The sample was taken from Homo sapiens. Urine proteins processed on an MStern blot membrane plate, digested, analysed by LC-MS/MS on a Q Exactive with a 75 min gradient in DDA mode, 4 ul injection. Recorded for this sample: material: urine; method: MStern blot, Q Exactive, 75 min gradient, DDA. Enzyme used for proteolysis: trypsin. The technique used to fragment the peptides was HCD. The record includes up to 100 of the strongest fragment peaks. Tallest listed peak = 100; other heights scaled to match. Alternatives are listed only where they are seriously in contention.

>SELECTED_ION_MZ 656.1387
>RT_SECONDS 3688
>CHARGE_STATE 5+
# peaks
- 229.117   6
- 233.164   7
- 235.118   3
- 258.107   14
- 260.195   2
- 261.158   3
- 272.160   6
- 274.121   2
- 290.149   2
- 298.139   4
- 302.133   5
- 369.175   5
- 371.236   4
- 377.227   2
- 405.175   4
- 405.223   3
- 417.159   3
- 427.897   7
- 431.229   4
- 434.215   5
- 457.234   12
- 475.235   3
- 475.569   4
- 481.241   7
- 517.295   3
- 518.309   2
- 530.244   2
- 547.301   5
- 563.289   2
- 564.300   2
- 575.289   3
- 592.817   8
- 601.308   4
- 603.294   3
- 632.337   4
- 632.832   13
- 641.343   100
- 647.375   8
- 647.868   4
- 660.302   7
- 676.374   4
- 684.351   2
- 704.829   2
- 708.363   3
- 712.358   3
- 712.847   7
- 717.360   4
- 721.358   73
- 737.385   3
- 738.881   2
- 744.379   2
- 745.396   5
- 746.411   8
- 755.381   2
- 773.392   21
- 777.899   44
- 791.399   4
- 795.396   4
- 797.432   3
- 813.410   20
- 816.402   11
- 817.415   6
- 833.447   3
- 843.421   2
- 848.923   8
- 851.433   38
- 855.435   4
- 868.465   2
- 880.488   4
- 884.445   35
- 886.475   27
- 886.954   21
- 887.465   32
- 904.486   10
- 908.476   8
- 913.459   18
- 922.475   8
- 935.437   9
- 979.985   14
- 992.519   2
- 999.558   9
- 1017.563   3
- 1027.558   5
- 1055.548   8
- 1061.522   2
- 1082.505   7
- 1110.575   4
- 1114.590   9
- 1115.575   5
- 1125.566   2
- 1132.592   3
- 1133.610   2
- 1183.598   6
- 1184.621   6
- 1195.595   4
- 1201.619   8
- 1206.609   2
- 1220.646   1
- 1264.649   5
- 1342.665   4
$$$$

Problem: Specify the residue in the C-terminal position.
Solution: R, arginine.

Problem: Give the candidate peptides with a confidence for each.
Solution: EVGTPHGIILDSVDAAFIC(cam)PGSSRLHIMAGR (99%)

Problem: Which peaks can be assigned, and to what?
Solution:
229.117 → b2
233.164 → int FI-CO
235.118 → int PH
258.107 → int DAA
261.158 → int FI
274.121 → int IC(cam)
290.149 → int AAF
302.133 → int DSV
369.175 → b4-H2O
405.175 → int DAAF
405.223 → int PHGI
417.159 → int DSVD
427.897 → y12+++
434.215 → y4
481.241 → y13+++
518.309 → int PHGII
547.301 → y5
564.300 → y10++
592.817 → y11++
601.308 → b12-H2O++
632.337 → y12-H2O++
632.832 → y12-NH3++
641.343 → y12++
660.302 → b7-H2O
684.351 → y6
708.363 → b14-H2O++
712.358 → y13-H2O++
712.847 → y13-NH3++
717.360 → b14++
721.358 → y13++
773.392 → b8-H2O
777.899 → y14++
791.399 → b8
797.432 → y7
851.433 → y15++
886.475 → b9-H2O
886.954 → y16++
904.486 → b9
913.459 → y17-H2O++
922.475 → y17++
979.985 → y18++
999.558 → b10-H2O
1017.563 → b10
1110.575 → y10-NH3
1114.590 → b11-H2O
1132.592 → b11
1184.621 → y11
1201.619 → b12-H2O
1264.649 → y12-NH3

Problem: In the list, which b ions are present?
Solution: b2, b8, b9, b10, b11 and b14.

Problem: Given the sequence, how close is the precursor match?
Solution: Calc. m/z 656.1381, error +0.8 ppm.

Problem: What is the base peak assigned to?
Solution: m/z 641.343 is assigned as y12++, that is, the last 12 residues (PGSSRLHIMAGR), charge 2+.

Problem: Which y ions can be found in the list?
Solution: y4, y5, y6, y7, y10, y11, y12, y13, y14, y15, y16, y17 and y18.